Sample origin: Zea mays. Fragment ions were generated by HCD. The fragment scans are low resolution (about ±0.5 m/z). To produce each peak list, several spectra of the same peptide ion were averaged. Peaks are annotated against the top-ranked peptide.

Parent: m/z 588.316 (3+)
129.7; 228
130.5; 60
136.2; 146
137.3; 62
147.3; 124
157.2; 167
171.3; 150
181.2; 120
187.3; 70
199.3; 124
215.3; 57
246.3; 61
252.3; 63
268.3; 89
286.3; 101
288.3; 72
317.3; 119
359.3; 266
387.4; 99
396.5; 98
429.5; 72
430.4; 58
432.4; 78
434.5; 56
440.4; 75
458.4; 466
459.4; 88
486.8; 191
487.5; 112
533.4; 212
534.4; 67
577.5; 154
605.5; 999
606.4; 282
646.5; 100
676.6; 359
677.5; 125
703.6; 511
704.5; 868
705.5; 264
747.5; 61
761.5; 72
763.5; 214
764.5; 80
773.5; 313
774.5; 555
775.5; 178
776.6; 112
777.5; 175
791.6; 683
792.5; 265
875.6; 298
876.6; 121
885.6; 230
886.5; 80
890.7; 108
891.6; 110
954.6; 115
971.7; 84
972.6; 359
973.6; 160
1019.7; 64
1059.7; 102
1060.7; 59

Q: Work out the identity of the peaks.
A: 605.5 b5; 704.5 b6; 791.6 b7; 774.5 y8; 703.6 y7; 458.4 b4; 676.6 a6; 972.6 y10; 773.5 b7-H2O; 875.6 y9; 606.4 b5 13C; 359.3 b3; 792.5 b7 13C; 705.5 b6 13C; 763.5 a7; 533.4 y5; 775.5 y8 13C; 973.6 y10 13C; 577.5 a5; 147.3 y1; 876.6 y9 13C; 317.3 y3; 1059.7 y11; 646.5 y6; 396.5 b7++; 459.4 b4 13C; 971.7 b9-H2O; 432.4 y4; 440.4 b4-H2O; 429.5 y9-H2O++; 534.4 y5 13C; 246.3 y2

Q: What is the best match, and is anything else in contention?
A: RSDVFVSPTAGLTDAVK (prob. 99%)

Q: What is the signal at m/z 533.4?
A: At m/z 533.4: y5, corresponding to the last 5 residues (TDAVK), charge 1+.

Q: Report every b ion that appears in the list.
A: b3, b4, b5, b6 and b7.